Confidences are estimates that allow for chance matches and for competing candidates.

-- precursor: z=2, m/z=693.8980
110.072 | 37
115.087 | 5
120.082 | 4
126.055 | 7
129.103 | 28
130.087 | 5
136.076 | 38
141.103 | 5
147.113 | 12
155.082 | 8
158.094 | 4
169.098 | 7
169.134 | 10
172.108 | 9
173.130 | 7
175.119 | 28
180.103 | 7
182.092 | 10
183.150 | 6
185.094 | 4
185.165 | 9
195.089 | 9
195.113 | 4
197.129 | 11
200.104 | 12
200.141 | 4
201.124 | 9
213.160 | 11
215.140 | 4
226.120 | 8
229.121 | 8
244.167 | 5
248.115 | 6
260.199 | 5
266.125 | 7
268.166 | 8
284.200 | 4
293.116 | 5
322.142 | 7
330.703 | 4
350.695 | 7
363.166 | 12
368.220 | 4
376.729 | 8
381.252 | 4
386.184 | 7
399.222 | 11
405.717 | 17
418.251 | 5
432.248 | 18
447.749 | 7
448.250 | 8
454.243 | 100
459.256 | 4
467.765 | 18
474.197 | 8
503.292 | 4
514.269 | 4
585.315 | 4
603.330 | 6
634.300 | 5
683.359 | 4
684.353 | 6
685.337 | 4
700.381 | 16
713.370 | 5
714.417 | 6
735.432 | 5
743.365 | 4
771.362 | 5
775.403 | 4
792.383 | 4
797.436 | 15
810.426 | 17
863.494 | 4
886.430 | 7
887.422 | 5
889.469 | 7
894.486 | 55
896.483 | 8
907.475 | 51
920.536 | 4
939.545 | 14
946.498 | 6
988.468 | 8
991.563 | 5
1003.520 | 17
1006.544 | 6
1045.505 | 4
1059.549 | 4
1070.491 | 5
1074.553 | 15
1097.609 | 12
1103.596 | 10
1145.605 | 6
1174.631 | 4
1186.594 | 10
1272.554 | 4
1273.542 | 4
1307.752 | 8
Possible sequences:
- LVAPVPPGAAPANGR: 99%
Error: +2.5 ppm | Backbone bonds with an ion: 9 of 14 | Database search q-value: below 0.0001 | Source protein: Protein FAM83A (FAM83A, Q86UY5) | Position in protein: 304-318 | Protein's organism: Homo sapiens
What each peak is: y1 at 175.119, y5 at 514.269, y6 at 585.315, y8 at 713.370, y9 at 810.426, y9^2 at 405.717, y10 at 907.475, y10^2 at 454.243, y11 at 1006.544, y12 at 1103.596, y13 at 1174.631, b2 at 213.160, b3 at 284.200, b4 at 381.252, y1-17 at 158.094, a2 at 185.165, GAA internal at 200.104, PGA internal at 226.120, VAP internal at 268.166

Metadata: The sample analysed here came from Homo sapiens. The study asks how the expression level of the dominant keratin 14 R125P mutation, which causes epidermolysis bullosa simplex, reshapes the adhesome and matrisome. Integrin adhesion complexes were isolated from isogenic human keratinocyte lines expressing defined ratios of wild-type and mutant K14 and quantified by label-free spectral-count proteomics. Sample conditions: material: integrin adhesion complexes from keratinocytes; time: 72 h culture; extract: DTBP-crosslinked integrin adhesion complex isolation, in-gel trypsin digestion. Enzyme used for proteolysis: trypsin. Mass spectrometer: Q Exactive HF.